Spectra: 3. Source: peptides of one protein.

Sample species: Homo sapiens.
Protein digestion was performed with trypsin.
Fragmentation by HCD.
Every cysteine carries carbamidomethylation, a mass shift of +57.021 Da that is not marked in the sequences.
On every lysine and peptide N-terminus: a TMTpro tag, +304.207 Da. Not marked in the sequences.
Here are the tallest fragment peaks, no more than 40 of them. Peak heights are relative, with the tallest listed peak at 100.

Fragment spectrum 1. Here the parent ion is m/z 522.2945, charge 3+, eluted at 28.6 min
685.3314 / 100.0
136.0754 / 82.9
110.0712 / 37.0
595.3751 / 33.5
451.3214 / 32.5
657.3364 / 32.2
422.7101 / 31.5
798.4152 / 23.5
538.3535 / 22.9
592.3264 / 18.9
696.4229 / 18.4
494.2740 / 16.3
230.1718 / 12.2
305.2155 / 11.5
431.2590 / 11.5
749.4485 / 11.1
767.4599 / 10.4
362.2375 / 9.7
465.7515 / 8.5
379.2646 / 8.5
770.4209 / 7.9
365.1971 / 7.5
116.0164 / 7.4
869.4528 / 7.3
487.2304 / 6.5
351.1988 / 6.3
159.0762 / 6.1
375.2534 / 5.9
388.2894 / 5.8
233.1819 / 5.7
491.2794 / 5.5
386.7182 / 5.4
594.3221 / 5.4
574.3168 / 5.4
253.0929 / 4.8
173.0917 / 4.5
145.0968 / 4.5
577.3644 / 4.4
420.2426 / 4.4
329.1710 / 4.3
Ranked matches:
1) GCYLATGSK, probability 0.99
Marked peaks: 451.3214 -> y(1)+, 538.3535 -> y(2)+, 595.3751 -> y(3)+, 696.4229 -> y(4)+, 767.4599 -> y(5)+, 362.2375 -> b(1)+, 685.3314 -> b(3)+, 798.4152 -> b(4)+, 869.4528 -> b(5)+, 577.3644 -> y(3)-H2O+, 749.4485 -> y(5)-H2O+, 494.2740 -> a(2)+, 657.3364 -> a(3)+, 770.4209 -> a(4)+, 145.0968 -> internal AT-CO, 159.0762 -> internal TG, 173.0917 -> internal AT, 136.0754 -> imm(Y), 305.2155 -> tag ion

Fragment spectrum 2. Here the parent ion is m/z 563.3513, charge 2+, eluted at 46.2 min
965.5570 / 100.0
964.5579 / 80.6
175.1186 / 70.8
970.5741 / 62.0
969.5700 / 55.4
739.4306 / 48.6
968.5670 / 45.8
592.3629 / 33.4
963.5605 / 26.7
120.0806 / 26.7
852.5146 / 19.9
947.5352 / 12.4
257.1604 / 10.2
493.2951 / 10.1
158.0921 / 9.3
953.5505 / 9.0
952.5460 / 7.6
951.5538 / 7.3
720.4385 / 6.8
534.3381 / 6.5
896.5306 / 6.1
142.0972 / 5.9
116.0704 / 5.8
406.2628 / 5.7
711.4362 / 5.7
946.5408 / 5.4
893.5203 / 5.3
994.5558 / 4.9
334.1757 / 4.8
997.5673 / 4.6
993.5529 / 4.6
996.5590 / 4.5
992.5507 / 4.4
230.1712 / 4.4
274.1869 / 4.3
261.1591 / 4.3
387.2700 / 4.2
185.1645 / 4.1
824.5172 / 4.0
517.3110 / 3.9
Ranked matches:
1) TSVFLVR, probability 0.99
Marked peaks: 175.1186 -> y(1)+, 274.1869 -> y(2)+, 387.2700 -> y(3)+, 534.3381 -> y(4)+, 720.4385 -> y(6)+, 406.2628 -> b(1)+, 493.2951 -> b(2)+, 592.3629 -> b(3)+, 739.4306 -> b(4)+, 852.5146 -> b(5)+, 158.0921 -> y(1)-NH3+, 257.1604 -> y(2)-NH3+, 517.3110 -> y(4)-NH3+, 711.4362 -> a(4)+, 824.5172 -> a(5)+, 334.1757 -> internal SVF, 120.0806 -> imm(F)

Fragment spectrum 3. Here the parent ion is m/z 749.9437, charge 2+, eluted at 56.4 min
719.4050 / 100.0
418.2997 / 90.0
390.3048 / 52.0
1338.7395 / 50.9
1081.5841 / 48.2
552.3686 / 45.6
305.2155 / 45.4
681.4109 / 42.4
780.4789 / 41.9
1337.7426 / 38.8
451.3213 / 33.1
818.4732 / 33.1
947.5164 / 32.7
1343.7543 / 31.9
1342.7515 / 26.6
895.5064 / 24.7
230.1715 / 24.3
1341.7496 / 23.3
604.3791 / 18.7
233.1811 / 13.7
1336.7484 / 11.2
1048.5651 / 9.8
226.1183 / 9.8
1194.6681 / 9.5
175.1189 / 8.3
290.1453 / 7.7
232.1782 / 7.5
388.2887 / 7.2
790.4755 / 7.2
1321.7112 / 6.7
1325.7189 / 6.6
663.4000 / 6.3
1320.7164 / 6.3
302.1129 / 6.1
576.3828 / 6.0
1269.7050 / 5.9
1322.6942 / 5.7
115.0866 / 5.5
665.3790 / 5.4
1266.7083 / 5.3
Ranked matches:
1) IWDVETK, probability 0.99
Marked peaks: 451.3213 -> y(1)+, 552.3686 -> y(2)+, 681.4109 -> y(3)+, 780.4789 -> y(4)+, 895.5064 -> y(5)+, 1081.5841 -> y(6)+, 418.2997 -> b(1)+, 604.3791 -> b(2)+, 719.4050 -> b(3)+, 818.4732 -> b(4)+, 947.5164 -> b(5)+, 1048.5651 -> b(6)+, 663.4000 -> y(3)-H2O+, 390.3048 -> a(1)+, 576.3828 -> a(2)+, 790.4755 -> a(4)+, 302.1129 -> internal WD, 305.2155 -> tag ion

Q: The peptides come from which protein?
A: Gem-associated protein 5 (GEMIN5, Q8TEQ6).